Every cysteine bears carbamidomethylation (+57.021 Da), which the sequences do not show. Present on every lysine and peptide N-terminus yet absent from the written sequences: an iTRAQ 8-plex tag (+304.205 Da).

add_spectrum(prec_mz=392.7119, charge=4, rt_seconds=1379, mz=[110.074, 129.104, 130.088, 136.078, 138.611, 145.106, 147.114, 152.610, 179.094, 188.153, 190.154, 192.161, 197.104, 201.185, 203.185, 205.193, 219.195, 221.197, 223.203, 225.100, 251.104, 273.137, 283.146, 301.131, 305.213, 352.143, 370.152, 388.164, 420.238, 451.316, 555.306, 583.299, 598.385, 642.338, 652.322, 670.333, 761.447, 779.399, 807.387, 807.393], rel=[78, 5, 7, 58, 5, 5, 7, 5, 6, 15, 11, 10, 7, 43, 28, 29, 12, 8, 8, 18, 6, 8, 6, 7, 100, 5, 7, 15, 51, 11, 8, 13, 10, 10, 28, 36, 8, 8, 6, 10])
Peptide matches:
#1 DYSHFYK	98%
Formula: C60[13C]14H106N16[15N]2O19
Calculated monoisotopic mass: 1566.8292 Da
Backbone bonds with an ion: 5 of 6
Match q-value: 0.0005
From protein: IF rod domain-containing protein (KRT19, A0ABI7Z384)
Location: 126-132
Organism: Felis catus
Precursor neutral mass: 1566.818 Da
Marked peaks:
mz,ion
251.104,int YS
305.213,whole tag
420.238,b1
451.316,y1
555.306,a2
583.299,b2
642.338,a3
652.322,b3-H2O
670.333,b3
761.447,y3
779.399,a4
807.393,b4

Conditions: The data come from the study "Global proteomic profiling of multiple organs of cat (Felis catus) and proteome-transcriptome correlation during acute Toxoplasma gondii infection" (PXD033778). Sample organism: Felis catus. Sample conditions: time: 7 days post-infection. The peptides result from digestion with trypsin. The instrument was TripleTOF 5600.